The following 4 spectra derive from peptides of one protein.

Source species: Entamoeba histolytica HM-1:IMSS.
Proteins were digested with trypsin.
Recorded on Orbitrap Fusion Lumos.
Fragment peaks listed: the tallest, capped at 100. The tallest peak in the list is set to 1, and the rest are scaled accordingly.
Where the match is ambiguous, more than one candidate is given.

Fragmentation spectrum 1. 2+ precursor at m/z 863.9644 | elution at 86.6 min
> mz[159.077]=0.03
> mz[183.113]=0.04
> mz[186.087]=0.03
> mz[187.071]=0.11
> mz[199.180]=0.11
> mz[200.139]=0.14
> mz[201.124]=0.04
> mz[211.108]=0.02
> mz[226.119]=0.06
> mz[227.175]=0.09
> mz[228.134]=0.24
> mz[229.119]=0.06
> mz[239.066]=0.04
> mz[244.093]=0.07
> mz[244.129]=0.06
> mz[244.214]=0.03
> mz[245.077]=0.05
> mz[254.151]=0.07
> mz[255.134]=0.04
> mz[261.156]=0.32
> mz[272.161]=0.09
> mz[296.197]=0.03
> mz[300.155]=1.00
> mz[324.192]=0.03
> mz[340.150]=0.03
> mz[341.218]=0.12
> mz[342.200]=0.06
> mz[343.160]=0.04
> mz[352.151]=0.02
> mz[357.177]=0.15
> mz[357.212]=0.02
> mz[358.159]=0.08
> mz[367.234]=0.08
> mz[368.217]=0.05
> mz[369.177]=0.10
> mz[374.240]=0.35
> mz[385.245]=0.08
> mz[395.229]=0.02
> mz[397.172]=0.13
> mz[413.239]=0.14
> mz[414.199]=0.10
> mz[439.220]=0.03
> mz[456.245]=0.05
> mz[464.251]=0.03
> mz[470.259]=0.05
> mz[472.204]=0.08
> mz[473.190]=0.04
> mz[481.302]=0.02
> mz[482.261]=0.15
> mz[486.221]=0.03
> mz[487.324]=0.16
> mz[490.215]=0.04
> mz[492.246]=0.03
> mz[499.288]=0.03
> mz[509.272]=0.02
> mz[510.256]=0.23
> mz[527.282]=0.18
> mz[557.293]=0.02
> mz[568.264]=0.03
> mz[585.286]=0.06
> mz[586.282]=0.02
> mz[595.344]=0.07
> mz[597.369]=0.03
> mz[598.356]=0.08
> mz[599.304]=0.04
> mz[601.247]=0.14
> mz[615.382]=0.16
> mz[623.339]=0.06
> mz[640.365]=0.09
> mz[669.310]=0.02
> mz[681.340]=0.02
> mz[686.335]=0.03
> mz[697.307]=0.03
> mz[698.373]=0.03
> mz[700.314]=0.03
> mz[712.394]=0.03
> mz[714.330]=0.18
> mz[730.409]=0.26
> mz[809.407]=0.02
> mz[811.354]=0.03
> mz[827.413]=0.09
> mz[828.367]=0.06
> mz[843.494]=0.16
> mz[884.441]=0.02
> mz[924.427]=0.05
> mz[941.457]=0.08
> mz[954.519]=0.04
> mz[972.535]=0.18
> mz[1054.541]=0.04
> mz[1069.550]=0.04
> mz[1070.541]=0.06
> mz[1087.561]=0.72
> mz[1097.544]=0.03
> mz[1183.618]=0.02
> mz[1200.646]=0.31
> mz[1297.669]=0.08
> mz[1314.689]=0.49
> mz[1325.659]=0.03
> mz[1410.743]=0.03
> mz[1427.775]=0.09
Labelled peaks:
m/z 261.156: y(2) +NK
m/z 374.240: y(3) +L
m/z 487.324: y(4) +I
m/z 615.382: y(5) +Q
m/z 730.409: y(6) +D
m/z 843.494: y(7) +I
m/z 972.535: y(8) +E
m/z 1087.561: y(9) +D
m/z 1200.646: y(10) +I
m/z 1314.689: y(11) +N
m/z 1427.775: y(12) +L
m/z 187.071: b(2) +AD
m/z 300.155: b(3) +L
m/z 413.239: b(4) +L
m/z 527.282: b(5) +N
m/z 640.365: b(6) +I
m/z 884.441: b(8) +DE
m/z 244.129: y(2)-NH3
m/z 357.212: y(3)-NH3
m/z 598.356: y(5)-NH3
m/z 712.394: y(6)-H2O
m/z 954.519: y(8)-H2O
m/z 1069.550: y(9)-H2O
m/z 1070.541: y(9)-NH3
m/z 1183.618: y(10)-NH3
m/z 1297.669: y(11)-NH3
m/z 1410.743: y(12)-NH3
m/z 395.229: b(4)-H2O
m/z 509.272: b(5)-H2O
m/z 510.256: b(5)-NH3
m/z 623.339: b(6)-NH3
m/z 159.077: a(2)
m/z 272.161: a(3)
m/z 385.245: a(4)
m/z 499.288: a(5)
m/z 199.180: int. LL-CO
m/z 200.139: int. LN-CO
m/z 201.124: int. DL-CO
m/z 227.175: int. LL
m/z 228.134: int. LN
m/z 229.119: int. DL
m/z 244.093: int. DQ
m/z 245.077: int. DE
m/z 340.150: int. IDE-H2O
m/z 341.218: int. LLN
m/z 342.200: int. DLL
m/z 343.160: int. NID
m/z 357.177: int. IDQ
m/z 358.159: int. IDE
m/z 456.245: int. DLLN
m/z 470.259: int. IDQI
m/z 472.204: int. NIDE
m/z 473.190: int. DEID
m/z 486.221: int. EIDQ
Plausible peptides:
1. ADLLNIDEIDQILNK, probability 99%

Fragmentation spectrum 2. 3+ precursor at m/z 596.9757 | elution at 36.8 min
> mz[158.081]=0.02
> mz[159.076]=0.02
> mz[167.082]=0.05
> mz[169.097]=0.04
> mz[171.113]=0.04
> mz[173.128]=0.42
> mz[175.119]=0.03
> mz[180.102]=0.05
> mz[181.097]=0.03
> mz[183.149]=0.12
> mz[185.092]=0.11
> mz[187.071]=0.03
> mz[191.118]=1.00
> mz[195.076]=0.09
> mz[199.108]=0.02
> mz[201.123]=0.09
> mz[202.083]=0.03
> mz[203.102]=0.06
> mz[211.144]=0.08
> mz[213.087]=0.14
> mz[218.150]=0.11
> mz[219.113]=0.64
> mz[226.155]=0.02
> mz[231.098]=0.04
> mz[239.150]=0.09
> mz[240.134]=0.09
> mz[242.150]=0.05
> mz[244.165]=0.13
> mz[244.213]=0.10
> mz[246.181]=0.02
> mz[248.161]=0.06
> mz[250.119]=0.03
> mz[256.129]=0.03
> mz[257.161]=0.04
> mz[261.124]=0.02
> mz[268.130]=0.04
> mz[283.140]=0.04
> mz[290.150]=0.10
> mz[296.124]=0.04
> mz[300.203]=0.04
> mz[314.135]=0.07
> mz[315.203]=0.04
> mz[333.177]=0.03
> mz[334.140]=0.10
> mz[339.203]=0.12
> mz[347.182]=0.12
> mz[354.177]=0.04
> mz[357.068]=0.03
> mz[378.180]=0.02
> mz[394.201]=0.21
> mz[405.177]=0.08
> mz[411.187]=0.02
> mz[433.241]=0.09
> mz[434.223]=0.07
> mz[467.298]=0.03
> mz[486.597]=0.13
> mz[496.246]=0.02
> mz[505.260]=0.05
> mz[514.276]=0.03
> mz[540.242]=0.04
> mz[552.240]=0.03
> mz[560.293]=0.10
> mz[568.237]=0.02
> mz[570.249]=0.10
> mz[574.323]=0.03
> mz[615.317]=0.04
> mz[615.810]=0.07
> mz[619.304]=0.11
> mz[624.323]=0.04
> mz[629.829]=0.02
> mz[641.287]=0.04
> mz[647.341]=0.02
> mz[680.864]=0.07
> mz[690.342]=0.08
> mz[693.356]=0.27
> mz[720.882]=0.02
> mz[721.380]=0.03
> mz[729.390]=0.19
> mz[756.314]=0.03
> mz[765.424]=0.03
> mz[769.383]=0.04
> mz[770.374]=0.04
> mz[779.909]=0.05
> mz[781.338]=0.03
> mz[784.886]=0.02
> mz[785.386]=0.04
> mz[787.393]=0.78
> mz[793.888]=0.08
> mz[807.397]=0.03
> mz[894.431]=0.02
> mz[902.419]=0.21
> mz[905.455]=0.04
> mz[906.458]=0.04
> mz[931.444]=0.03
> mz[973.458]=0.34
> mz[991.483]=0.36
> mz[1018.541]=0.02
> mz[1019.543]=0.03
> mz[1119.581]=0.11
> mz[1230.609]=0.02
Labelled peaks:
m/z 248.161: y(2) +TK
m/z 433.241: y(4) +GQ
m/z 693.356: y(6) +PY
m/z 347.182: y(6)++
m/z 807.397: y(7) +N
m/z 894.431: y(8) +S
m/z 991.483: y(9) +P
m/z 496.246: y(9)++
m/z 1119.581: y(10) +K
m/z 560.293: y(10)++
m/z 624.323: y(11)++ +Q
m/z 680.864: y(12)++ +L
m/z 729.390: y(13)++ +P
m/z 486.597: y(13)+++
m/z 779.909: y(14)++ +T
m/z 231.098: b(2) +ET
m/z 180.102: y(3)-NH3++
m/z 1230.609: y(11)-NH3
m/z 615.317: y(11)-H2O++
m/z 615.810: y(11)-NH3++
m/z 720.882: y(13)-NH3++
m/z 213.087: b(2)-H2O
m/z 314.135: b(3)-H2O
m/z 411.187: b(4)-H2O
m/z 203.102: a(2)
m/z 339.203: int. PLQ
m/z 467.298: int. PLQK
m/z 721.380: y(13)-NH3++ isotope
Plausible peptides:
1. ETTPLQKPSNPYGQTK, probability 99%
Probably co-isolated: AFADPANATDAK [z=2] - y(2) 218.150, b(2) 219.113, b(3) 290.150, y(3) 333.177, b(4) 405.177, y(4) 434.223, y(5) 505.260, y(6) 619.304, y(7) 690.342, y(8) 787.393, y(9) 902.419, y(10) 973.458

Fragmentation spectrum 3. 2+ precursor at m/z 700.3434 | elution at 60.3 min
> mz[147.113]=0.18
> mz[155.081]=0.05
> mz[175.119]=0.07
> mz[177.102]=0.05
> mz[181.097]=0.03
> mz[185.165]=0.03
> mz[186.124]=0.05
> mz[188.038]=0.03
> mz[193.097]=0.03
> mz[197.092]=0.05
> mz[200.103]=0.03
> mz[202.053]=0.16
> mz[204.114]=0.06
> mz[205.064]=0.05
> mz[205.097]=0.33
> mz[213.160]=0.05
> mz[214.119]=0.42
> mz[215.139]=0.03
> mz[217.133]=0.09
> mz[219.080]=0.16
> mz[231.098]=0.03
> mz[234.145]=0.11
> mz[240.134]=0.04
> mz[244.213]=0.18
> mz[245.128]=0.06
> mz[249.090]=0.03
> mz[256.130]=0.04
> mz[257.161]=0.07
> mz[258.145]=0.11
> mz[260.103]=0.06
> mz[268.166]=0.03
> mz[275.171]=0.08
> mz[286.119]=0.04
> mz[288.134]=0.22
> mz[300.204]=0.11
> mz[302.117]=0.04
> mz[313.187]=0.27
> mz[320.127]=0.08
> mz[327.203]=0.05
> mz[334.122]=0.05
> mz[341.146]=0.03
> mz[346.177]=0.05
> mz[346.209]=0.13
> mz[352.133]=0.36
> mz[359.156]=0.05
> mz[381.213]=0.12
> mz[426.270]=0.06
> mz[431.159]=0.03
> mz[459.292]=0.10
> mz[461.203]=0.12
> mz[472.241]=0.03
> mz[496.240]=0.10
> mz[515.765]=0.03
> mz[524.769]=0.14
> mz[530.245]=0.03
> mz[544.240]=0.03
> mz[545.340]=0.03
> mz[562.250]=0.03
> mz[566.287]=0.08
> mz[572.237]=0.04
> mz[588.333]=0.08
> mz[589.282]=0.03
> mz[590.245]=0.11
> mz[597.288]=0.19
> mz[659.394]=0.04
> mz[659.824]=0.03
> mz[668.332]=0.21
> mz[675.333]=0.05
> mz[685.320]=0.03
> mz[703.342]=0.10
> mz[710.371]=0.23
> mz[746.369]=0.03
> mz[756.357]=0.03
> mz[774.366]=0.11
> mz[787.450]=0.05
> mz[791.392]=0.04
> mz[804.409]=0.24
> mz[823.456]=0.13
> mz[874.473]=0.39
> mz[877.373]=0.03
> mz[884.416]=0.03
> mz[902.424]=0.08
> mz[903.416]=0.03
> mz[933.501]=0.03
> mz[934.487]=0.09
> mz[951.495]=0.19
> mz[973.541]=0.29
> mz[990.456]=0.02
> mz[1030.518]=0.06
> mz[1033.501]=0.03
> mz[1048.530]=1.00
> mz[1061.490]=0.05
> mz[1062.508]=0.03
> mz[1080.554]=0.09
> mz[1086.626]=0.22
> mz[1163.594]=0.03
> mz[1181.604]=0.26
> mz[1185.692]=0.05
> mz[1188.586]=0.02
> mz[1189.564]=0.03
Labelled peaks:
m/z 147.113: y(1) +K
m/z 234.145: y(2) +S
m/z 381.213: y(3) +F
m/z 496.240: y(4) +D
m/z 597.288: y(5) +T
m/z 710.371: y(6) +L
m/z 823.456: y(7) +I
m/z 1080.554: y(9) +EQ
m/z 1181.604: y(10) +T
m/z 219.080: b(2) +AM[Oxidation]
m/z 320.127: b(3) +T
m/z 933.501: y(8)-H2O
m/z 934.487: y(8)-NH3
m/z 1163.594: y(10)-H2O
m/z 155.081: b(2)-CH4SO
m/z 256.130: b(3)-CH4SO
m/z 302.117: b(3)-H2O
m/z 431.159: b(4)-H2O
Plausible peptides:
1. AM[Oxidation]TEQILTDFSK, probability 99%
Probably co-isolated: VNVLVSQNGSLLR [z=2] - y(1) 175.119, b(2) 214.119, b(3) 313.187, b(4) 426.270, y(5) 545.340, y(8) 874.473, y(9) 973.541, y(10) 1086.626, y(11) 1185.692

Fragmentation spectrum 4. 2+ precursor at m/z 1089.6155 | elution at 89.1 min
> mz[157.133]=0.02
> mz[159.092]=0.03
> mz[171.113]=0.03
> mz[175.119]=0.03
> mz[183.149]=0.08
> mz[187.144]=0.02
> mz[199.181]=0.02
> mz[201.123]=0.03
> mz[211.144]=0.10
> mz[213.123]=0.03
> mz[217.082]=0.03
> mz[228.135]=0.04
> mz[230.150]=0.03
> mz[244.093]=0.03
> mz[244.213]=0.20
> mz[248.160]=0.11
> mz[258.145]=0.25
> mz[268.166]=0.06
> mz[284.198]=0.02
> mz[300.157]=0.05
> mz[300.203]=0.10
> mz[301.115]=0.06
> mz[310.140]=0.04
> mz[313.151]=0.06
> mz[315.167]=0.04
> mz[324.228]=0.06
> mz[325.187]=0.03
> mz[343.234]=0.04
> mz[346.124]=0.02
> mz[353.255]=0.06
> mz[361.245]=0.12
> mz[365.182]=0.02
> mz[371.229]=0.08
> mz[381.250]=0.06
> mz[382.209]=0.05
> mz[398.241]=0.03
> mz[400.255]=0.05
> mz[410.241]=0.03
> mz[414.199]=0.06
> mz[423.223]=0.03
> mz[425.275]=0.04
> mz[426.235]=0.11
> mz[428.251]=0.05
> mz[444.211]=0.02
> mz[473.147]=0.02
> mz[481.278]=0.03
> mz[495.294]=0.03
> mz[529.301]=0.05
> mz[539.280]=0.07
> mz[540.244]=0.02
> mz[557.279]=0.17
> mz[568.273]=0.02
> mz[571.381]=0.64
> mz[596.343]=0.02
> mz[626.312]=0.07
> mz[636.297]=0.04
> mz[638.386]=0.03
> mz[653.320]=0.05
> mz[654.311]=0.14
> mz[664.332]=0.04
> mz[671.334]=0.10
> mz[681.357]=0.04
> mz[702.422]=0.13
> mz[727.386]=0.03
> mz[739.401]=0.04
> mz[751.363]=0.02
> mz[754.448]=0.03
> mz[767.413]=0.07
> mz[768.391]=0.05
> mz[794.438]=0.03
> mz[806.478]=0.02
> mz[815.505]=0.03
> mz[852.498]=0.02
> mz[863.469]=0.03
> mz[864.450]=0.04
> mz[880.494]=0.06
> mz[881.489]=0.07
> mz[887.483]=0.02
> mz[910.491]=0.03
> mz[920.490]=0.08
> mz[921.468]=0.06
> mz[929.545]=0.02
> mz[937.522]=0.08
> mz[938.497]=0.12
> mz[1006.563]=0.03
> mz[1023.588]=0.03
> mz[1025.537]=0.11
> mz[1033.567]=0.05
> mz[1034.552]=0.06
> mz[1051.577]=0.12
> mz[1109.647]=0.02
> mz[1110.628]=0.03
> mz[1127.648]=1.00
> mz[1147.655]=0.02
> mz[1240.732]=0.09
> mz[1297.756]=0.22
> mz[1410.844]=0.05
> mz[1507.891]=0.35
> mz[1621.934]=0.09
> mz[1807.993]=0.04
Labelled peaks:
m/z 248.160: y(2) +TK
m/z 361.245: y(3) +I
m/z 571.381: y(5) +PI
m/z 702.422: y(6) +M
m/z 815.505: y(7) +L
m/z 929.545: y(8) +N
m/z 1127.648: y(10) +PT
m/z 1240.732: y(11) +I
m/z 1297.756: y(12) +G
m/z 1410.844: y(13) +L
m/z 1507.891: y(14) +P
m/z 754.448: y(14)++
m/z 1621.934: y(15) +N
m/z 1807.993: y(17) +GE
m/z 258.145: b(3) +SGL
m/z 371.229: b(4) +L
m/z 428.251: b(5) +G
m/z 671.334: b(7) +EN
m/z 768.391: b(8) +P
m/z 938.497: b(10) +LG
m/z 1051.577: b(11) +I
m/z 343.234: y(3)-H2O
m/z 1109.647: y(10)-H2O
m/z 1110.628: y(10)-NH3
m/z 410.241: b(5)-H2O
m/z 539.280: b(6)-H2O
m/z 653.320: b(7)-H2O
m/z 654.311: b(7)-NH3
m/z 751.363: b(8)-NH3
m/z 863.469: b(9)-H2O
m/z 864.450: b(9)-NH3
m/z 920.490: b(10)-H2O
m/z 921.468: b(10)-NH3
m/z 1033.567: b(11)-H2O
m/z 1034.552: b(11)-NH3
m/z 230.150: a(3)
m/z 400.255: a(5)
m/z 1023.588: a(11)
m/z 171.113: int. GL
m/z 183.149: int. PL-CO
m/z 211.144: int. PL
m/z 228.135: int. NL
m/z 244.093: int. EN
m/z 268.166: int. PLG
m/z 284.198: int. GLL
m/z 300.157: int. LGE
m/z 301.115: int. GEN
m/z 313.151: int. PTN
m/z 324.228: int. PII
m/z 325.187: int. NPL
m/z 381.250: int. PLGI
m/z 382.209: int. NPLG
m/z 414.199: int. LGEN
m/z 425.275: int. PIIT
m/z 426.235: int. IPTN
m/z 557.279: int. PTNLM
Plausible peptides:
1. SGLLGENPLGIPTNLMPIITK, probability 99%

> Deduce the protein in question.
UDP-glucose 4-epimerase (EHI_192050, C4M746).

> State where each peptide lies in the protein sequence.
ADLLNIDEIDQILNK (62-76), ETTPLQKPSNPYGQTK (143-158), AMTEQILTDFSK (159-170), SGLLGENPLGIPTNLMPIITK (191-211).

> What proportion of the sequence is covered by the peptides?
Together they cover 64 out of 341 residues (19%).